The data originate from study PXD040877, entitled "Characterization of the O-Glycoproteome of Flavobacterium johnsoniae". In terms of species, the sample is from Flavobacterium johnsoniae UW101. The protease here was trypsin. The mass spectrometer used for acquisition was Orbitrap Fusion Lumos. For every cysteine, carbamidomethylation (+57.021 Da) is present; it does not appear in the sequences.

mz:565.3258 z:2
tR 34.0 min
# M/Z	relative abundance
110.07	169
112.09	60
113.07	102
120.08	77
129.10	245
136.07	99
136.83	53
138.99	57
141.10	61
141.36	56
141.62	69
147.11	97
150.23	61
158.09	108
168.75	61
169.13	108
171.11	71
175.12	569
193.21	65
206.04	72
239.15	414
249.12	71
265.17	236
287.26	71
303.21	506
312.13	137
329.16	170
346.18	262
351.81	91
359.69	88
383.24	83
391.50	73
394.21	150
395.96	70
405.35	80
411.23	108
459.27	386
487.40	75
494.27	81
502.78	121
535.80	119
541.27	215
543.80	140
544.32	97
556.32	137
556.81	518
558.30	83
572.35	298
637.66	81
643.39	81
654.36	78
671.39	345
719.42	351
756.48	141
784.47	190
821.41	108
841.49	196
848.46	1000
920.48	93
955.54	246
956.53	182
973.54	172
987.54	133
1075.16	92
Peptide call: [Delta:H(2)C(2)]-VREFIIGNR (90%)
Monoisotopic mass: 1128.6404 Da
Precursor error: -2.9 ppm
Intensity explained: 61%
Bond coverage: 8 of 8
Precursor neutral mass: 1128.637 Da
Interpreted peaks: 848.46 = y7, 175.12 = y1, 556.81 = prec-NH3 2+, 459.27 = y4, 719.42 = y6, 671.39 = b5, 572.35 = y5, 346.18 = y3, 955.54 = b8, 265.17 = b2-NH3, 541.27 = b4-NH3, 841.49 = b7, 784.47 = b6, 329.16 = y3-NH3, 394.21 = b3-NH3, 756.48 = a6, 556.32 = prec-H2O 2+, 987.54 = y8-NH3, 502.78 = y8 2+, 158.09 = y1-NH3, 411.23 = b3, 383.24 = a3, 558.30 = b4, 643.39 = a5, 494.27 = y8-NH3 2+, 654.36 = b5-NH3, 120.08 = imm. F, 171.11 = internal-IG, 112.09 = imm. R-NH3